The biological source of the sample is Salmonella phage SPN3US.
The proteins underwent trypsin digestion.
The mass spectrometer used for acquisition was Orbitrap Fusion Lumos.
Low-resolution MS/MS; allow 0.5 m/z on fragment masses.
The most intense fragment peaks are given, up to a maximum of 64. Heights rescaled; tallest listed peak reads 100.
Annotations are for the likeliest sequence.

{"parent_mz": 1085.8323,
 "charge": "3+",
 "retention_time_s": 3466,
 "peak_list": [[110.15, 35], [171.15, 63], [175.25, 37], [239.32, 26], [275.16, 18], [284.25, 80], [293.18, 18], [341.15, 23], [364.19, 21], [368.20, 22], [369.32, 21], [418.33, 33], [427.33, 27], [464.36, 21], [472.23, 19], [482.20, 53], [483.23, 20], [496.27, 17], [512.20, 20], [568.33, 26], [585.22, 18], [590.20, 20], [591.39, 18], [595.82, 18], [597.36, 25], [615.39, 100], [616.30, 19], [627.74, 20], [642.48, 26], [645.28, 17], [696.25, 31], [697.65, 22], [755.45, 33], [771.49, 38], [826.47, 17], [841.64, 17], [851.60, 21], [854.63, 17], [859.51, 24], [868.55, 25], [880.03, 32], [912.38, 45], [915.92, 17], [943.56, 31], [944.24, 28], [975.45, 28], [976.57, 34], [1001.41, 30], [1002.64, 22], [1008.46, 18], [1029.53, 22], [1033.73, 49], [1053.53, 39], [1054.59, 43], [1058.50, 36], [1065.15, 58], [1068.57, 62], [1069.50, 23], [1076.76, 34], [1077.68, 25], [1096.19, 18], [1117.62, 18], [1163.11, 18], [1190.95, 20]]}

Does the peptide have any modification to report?
Modified: yes (oxidation on M25 and carbamidomethylation on C26).

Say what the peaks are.
y1 +R 175.25, y3 +M[Oxidation]C[Carbamidomethyl] 482.20, y4 +D 597.36, y5 +V 696.25, y6 +Y 859.51, y8 +EE 1117.62, y15^2 975.45, b2 +VA 171.15, b3 +I 284.25, b7 755.45, b8 +I 868.55, b10 +AH 1076.76, b16^2 851.60, b16^3 568.33, b18^2 +YH 1001.41, Imm-H 110.15, y3 isotope 483.23, b10 isotope 1077.68

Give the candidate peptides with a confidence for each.
VAILDENIAHDDKPGLYHHEEYVDM[Oxidation]C[Carbamidomethyl]R [near certain]

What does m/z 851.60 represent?
The signal at m/z 851.60 corresponds to b16^2, namely the first 16 residues (VAILDENIAHDDKPGL), charge 2+.